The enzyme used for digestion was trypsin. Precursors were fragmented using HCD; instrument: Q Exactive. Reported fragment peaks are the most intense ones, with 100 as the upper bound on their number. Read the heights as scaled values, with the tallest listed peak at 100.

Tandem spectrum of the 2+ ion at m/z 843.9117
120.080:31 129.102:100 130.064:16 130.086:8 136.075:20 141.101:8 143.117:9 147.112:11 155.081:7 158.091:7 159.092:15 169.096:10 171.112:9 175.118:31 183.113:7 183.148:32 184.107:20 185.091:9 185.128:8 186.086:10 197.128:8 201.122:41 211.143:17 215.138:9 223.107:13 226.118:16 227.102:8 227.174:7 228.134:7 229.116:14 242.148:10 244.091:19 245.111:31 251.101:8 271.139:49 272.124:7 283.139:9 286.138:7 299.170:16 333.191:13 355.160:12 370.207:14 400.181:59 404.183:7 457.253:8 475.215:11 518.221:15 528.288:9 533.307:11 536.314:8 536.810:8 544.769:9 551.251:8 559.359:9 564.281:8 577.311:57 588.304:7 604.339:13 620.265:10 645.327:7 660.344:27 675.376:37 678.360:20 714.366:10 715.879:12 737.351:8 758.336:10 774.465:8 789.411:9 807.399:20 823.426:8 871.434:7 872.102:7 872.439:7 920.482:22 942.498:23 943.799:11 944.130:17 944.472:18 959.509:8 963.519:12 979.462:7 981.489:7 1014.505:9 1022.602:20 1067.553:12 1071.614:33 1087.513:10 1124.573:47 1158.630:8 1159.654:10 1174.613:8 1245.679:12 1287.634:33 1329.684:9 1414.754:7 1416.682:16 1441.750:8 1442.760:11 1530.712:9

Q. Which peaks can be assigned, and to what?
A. y1 147.112, y2 333.191, y4 577.311, y5 678.360, y6 807.399, y7 920.482, y8 1067.553, y9 1124.573, y10 1287.634, y11 1416.682, y12 1530.712, b2 271.139, b3 400.181, b5 620.265, y1-17 130.086, y5-18 660.344, a1 129.102, internal ETPF 475.215, Imm-F 120.080, Imm-Y 136.075, Imm-W 159.092

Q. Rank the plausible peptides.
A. (+57.02)-VNEYGFIETPFWK (85%)

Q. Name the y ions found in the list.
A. y1, y2, y4, y5, y6, y7, y8, y9, y10, y11 and y12.

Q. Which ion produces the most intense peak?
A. The peak at m/z 129.102 belongs to a1, i.e. the first residue (V), charge 1+, minus CO.

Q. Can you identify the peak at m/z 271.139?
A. At m/z 271.139: b2, corresponding to the first 2 residues (VN), charge 1+.